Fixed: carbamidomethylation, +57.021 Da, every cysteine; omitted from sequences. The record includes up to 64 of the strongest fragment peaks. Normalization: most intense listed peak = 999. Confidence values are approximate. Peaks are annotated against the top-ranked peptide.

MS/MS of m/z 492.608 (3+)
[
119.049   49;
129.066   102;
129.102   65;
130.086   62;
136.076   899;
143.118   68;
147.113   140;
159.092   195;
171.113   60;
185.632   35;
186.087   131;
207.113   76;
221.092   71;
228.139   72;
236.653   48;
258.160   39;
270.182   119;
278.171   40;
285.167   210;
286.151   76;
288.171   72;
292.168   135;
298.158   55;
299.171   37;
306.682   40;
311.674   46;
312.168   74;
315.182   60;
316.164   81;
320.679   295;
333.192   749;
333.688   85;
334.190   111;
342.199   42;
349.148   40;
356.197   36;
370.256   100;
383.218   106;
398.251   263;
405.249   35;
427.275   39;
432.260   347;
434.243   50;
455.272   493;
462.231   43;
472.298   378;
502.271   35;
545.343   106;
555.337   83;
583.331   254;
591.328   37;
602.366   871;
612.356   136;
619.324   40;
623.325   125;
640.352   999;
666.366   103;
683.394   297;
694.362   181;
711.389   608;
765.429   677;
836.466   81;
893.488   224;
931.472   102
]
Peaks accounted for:
mz,ion
640.352,b6
136.076,immonium Y
602.366,y5
333.192,y2
765.429,y6
711.389,b7
455.272,b4
432.260,y3
683.394,a7
320.679,b6²⁺
398.251,b3
583.331,b5
893.488,y8
285.167,b2
159.092,immonium W
694.362,b7-NH3
147.113,y1
612.356,a6
292.168,b5²⁺
186.087,int GQ
623.325,b6-NH3
270.182,int GIV
383.218,y6²⁺
545.343,y4
931.472,b9
129.066,int GA
370.256,a3
555.337,a5
836.466,y7
316.164,y2-NH3
312.168,b6-NH3²⁺
228.139,b4²⁺
221.092,int YG
143.118,int LG-CO
129.102,y1-H2O
130.086,y1-NH3
171.113,int LG
315.182,y2-H2O
311.674,b6-H2O²⁺
349.148,int GAYG
427.275,a4
299.171,int QLG
356.197,b7²⁺
Peptide candidates: {"RQLGQGAYGIVWK": "high, 99%"}
Theoretical neutral mass: 1474.8045 Da | Share of listed intensity explained: 87% | Bond coverage: 11 of 12 | Source protein: Mitogen-activated protein kinase 15 (MAPK15, Q8TD08) | Location: 17-29 | Species: Homo sapiens | Measured neutral mass: 1474.802 Da | Residues the ladder does not order: R1-Q2

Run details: The sample derives from Homo sapiens. The protein sample was treated with trypsin for digestion. Peptides were fragmented with HCD.